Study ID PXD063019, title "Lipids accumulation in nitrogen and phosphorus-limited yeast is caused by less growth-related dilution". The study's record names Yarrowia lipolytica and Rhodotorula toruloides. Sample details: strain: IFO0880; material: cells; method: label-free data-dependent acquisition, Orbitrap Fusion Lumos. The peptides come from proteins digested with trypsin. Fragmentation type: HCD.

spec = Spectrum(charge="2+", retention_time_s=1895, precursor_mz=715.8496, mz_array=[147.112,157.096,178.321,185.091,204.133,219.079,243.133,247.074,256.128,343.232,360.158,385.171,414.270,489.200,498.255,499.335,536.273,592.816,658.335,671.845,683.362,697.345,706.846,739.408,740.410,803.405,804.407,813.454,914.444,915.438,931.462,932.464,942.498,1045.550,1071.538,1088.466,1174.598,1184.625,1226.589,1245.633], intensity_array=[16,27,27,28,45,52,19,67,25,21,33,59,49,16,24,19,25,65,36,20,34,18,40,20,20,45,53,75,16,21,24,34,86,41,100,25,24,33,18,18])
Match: DMLEEGQERPVK
P(correct): 99%
Close rivals: n/a
Modifications: none | Share of listed intensity explained: 53% | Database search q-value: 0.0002
Peak annotations: 147.112 -> y(1) | 219.079 -> a(2) | 243.133 -> int. LE | 247.074 -> b(2) | 343.232 -> y(3) | 360.158 -> b(3) | 489.200 -> b(4) | 499.335 -> y(4) | 536.273 -> y(9)^2 | 592.816 -> y(10)^2 | 658.335 -> y(11)^2 | 706.846 -> prec-H2O^2 | 739.408 -> y(6)-NH3 | 813.454 -> y(7) | 942.498 -> y(8) | 1071.538 -> y(9) | 1088.466 -> b(9) | 1184.625 -> y(10)